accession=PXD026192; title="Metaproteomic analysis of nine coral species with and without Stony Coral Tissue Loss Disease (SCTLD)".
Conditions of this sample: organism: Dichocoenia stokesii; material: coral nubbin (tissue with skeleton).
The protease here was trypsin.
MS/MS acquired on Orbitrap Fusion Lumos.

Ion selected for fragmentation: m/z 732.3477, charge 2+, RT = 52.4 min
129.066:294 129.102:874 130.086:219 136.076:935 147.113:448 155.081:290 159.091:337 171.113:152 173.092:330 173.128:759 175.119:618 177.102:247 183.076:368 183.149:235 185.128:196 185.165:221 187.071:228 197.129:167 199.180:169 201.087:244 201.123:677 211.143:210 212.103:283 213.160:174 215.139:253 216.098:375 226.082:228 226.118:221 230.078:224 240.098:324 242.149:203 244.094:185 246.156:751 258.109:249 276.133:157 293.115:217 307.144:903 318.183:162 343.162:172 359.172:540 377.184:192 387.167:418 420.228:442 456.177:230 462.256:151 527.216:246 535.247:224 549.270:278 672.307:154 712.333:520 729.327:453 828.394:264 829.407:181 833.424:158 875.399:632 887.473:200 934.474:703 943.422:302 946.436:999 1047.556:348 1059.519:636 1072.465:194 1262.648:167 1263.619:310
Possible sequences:
1. EAGFLAYYEIC(cam)K (confidence 99%)
Chemical formula: C68H98N14O20S | Theoretical neutral mass: 1462.6803 Da | Matched intensity: 45%
Identified fragments: 129.10 y1-H2O; 130.09 y1-NH3; 136.08 immonium Y; 147.11 y1; 173.09 a2; 183.08 b2-H2O; 201.09 b2; 240.10 b3-H2O; 258.11 b3; 276.13 internal AGF; 307.14 y2; 318.18 internal GFL; 387.17 b4-H2O; 420.23 y3; 456.18 internal YYE; 527.22 internal AYYE; 549.27 y4; 712.33 y5; 875.40 y6; 946.44 y7; 1059.52 y8; 1263.62 y10